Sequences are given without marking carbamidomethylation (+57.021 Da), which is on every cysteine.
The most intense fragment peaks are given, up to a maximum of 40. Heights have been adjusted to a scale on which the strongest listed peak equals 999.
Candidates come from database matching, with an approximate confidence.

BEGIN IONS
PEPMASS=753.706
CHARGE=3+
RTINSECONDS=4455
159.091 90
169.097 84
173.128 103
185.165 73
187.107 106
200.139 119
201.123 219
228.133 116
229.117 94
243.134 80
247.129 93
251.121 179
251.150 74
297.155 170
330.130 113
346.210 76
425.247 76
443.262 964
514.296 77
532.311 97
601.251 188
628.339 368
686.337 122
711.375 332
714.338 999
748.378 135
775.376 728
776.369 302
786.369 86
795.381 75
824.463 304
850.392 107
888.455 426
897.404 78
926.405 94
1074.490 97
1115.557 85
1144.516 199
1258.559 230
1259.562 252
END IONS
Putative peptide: MFANHIPDFANLIM[+15.9949]NAPAQK (99%)
Modifications: oxidation on M14; Explained intensity: 75%; Bonds covered: 11 of 19; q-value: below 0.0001; Source protein: Uncharacterized protein (SMACR_06020, A0A8S8ZFK3); Location: 344-363; Neutral mass: 2258.096 Da; Order not fixed by the main ion series: M1-H5, P7-D8, F9-A10, A18-K20
Fragment ions:
int(AP): 169.097
int(NL-CO): 200.139
int(NL): 228.133
a2: 251.121
int(HI): 251.150
int(PAQ): 297.155
y3: 346.210
y4-H2O: 425.247
y4: 443.262
y5: 514.296
b5: 601.251
y6: 628.339
b12++: 686.337
y7-CH4SO: 711.375
b6: 714.338
y7: 775.376
y8-CH4SO: 824.463
y8: 888.455
b8: 926.405
b10: 1144.516
b11: 1258.559
b11 isotope: 1259.562

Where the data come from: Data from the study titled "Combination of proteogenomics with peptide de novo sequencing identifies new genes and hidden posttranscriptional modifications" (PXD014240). Sample organism: Sordaria macrospora. The sample: strain: R19027 (wild type); genotype: wild type; genome: PRJNA391581; material: mycelium; time: 7 days; medium: BMM liquid medium; method: trypsin digestion, pH 8. The protein sample was treated with trypsin for digestion.